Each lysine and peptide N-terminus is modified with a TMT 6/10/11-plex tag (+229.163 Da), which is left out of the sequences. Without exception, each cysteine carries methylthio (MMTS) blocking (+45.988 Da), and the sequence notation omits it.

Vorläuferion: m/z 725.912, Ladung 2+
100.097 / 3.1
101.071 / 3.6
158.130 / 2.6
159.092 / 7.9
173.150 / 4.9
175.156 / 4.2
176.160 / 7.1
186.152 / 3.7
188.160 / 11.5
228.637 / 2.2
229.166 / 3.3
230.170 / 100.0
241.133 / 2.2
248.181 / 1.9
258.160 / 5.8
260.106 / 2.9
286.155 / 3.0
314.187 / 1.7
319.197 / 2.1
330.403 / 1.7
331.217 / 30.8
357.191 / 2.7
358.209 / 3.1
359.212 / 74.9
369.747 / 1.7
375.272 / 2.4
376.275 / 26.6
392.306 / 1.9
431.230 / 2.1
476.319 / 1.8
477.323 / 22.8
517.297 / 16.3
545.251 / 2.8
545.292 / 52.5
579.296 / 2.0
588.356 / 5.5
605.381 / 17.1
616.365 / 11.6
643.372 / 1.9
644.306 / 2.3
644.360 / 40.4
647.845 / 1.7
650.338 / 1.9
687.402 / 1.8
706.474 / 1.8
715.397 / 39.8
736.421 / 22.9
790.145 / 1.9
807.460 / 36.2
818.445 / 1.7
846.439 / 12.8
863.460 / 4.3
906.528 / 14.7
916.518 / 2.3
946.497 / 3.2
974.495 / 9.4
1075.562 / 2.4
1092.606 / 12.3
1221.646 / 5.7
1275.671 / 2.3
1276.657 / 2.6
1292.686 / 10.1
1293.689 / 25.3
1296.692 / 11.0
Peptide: EWVAMQTK (confident)
Mods: only the fixed ones
Formula: C60[13C]8H109N13[15N]2O17S
Calculated mass: 1449.8056 Da
Bonds covered: 7 of 7
Taxon: Oryctolagus cuniculus
Neutral mass: 1449.809 Da
Order taken from the database: none
Peak labels: immonium Q 101.071 | immonium W 159.092 | whole tag 230.170 | internal WV-CO 258.160 | internal MQ 260.106 | internal WV 286.155 | a1 331.217 | internal WVA 357.191 | b1 359.212 | y1 376.275 | y2 477.323 | a2 517.297 | b2 545.292 | y3-NH3 588.356 | y3 605.381 | a3 616.365 | b3 644.360 | a4 687.402 | b4 715.397 | y4 736.421 | y5 807.460 | a5 818.445 | b5 846.439 | y6 906.528 | a6 946.497 | b6 974.495 | y7 1092.606

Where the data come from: The sample comes from Oryctolagus cuniculus. Digestion of the proteins employed trypsin. The instrument in this experiment was Q Exactive; ions were fragmented by HCD.